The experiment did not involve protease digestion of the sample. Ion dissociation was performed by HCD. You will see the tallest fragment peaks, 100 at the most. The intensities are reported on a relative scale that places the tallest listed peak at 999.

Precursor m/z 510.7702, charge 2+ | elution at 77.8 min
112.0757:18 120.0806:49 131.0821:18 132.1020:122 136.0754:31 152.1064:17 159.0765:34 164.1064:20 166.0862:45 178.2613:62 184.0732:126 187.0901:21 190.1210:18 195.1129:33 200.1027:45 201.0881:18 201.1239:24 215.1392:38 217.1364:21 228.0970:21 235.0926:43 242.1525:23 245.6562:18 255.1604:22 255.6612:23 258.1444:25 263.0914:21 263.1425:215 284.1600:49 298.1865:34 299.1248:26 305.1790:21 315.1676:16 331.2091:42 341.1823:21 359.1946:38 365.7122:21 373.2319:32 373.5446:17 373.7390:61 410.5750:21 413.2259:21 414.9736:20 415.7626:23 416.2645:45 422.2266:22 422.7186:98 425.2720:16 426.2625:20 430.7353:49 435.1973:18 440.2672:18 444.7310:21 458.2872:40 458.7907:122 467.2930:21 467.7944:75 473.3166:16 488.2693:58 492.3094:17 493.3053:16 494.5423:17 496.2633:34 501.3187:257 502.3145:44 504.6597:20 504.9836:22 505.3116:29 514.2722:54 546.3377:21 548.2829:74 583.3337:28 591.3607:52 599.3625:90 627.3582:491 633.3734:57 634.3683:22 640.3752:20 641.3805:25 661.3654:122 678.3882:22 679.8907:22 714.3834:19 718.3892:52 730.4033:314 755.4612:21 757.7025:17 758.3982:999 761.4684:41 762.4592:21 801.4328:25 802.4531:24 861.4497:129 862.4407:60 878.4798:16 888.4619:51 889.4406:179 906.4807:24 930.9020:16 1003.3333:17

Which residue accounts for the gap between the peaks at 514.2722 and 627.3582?
The step is 113.0860; leucine or isoleucine (L/I) has residue mass 113.0841 and matches it.

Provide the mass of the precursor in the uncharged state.
Neutral mass: 1019.526 Da; formula: (m/z − 1.00728) × 2.

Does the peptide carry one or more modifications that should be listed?
No modifications to list.

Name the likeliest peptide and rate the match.
NRAATLMML
P(correct): 0.99
Alternative assignments: none close

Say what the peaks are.
132.1020,y1
263.1425,y2
305.1790,b6-18^2
413.2259,b4
496.2633,b5-18
514.2722,b5
599.3625,a6
627.3582,b6
730.4033,a7
758.3982,b7
861.4497,a8
889.4406,b8

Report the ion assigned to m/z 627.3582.
m/z 627.3582 = b6; the first 6 residues (NRAATL), charge 1+.

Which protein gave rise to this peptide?
DnaJ homolog subfamily C member 7 (DNAJC7, Q99615), residues 67 to 75.